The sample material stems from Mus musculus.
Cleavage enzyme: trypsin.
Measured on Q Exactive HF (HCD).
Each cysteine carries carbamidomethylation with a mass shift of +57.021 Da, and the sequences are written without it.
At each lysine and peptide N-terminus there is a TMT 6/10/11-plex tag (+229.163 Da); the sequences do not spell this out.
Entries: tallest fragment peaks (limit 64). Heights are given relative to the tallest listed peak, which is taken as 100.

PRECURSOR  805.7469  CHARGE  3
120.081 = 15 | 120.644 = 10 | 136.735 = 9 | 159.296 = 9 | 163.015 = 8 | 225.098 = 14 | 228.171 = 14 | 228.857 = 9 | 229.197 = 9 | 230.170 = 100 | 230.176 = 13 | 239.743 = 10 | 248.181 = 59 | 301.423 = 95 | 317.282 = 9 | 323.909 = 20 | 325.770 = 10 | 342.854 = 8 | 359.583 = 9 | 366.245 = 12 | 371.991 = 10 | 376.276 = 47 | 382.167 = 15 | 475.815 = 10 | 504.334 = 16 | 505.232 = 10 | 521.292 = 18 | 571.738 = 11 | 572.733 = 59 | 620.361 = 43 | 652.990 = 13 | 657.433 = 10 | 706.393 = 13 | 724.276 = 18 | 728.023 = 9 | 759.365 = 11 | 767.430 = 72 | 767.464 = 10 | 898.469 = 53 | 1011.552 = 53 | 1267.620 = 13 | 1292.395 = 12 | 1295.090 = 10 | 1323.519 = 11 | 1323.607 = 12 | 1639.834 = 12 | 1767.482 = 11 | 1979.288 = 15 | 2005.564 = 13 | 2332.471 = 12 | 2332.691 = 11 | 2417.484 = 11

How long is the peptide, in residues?
Its length is 16 residues.

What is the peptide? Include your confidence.
YQVFMLHSNMQTSDQK (99%)

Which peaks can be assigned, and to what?
120.081	immonium F
230.170	tag ion
376.276	y1
504.334	y2
521.292	b2
620.361	b3
706.393	y4
767.430	b4
898.469	b5
1011.552	b6
1267.620	y9

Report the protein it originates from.
3'-5' RNA helicase YTHDC2 (Ythdc2, B2RR83), residues 671 to 686.